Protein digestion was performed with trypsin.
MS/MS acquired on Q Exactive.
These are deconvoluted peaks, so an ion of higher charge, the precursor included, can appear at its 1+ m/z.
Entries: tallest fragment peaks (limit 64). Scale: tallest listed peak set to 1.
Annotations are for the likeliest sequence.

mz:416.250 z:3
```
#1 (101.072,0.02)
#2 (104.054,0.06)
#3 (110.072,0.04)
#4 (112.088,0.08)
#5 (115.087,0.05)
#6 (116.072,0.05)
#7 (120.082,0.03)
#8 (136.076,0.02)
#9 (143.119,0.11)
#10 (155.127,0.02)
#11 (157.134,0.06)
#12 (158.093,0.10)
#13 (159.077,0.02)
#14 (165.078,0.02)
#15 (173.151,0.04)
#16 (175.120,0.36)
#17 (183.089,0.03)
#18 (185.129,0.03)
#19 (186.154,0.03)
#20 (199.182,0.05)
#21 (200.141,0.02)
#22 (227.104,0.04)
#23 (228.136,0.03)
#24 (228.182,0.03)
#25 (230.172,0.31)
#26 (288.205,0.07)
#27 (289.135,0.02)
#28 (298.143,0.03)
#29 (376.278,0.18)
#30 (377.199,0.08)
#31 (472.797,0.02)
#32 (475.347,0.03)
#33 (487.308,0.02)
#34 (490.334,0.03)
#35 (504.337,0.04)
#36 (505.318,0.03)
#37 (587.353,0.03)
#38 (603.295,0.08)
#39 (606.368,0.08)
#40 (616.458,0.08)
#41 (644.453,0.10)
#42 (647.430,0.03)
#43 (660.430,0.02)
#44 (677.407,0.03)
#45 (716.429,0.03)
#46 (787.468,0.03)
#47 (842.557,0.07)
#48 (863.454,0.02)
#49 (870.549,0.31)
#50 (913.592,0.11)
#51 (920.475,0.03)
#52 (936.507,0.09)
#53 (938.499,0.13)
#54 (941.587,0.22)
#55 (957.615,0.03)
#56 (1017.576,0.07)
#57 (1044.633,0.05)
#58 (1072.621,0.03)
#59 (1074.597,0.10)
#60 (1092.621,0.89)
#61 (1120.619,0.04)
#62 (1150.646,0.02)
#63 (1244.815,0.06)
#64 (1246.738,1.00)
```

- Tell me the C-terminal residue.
  Arginine, i.e. R.

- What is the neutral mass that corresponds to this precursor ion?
  A neutral mass of 1245.728 Da follows from (m/z − 1.00728) × 3.

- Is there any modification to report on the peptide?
  Yes, record a TMT 6/10/11-plex tag on the N-terminus and a TMT 6/10/11-plex tag on K2.

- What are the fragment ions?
  175.120 (y1) | 377.199 (y3) | 603.295 (y5) | 644.453 (b2) | 870.549 (b4) | 941.587 (b5) | 1072.621 (b6) | 158.093 (y1-NH3) | 289.135 (y2-NH3) | 616.458 (a2) | 842.557 (a4) | 913.592 (a5) | 1044.633 (a6) | 1246.738 (precursor) | 298.143 (int PEA) | 104.054 (imm. M) | 112.088 (imm. R-NH3) | 230.172 (tag ion)

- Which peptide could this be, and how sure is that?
  [TMT6plex]-GK[TMT6plex]PEAMR
Assignment confidence: fairly high

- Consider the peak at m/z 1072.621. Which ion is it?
  The signal at m/z 1072.621 corresponds to b6, namely the first 6 residues (GKPEAM), charge 1+.

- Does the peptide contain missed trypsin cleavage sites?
  No site was missed.

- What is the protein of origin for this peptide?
  BON domain-containing protein (H16_B1103, Q0K280), residues 109 to 115.

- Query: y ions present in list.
  y1, y3 and y5.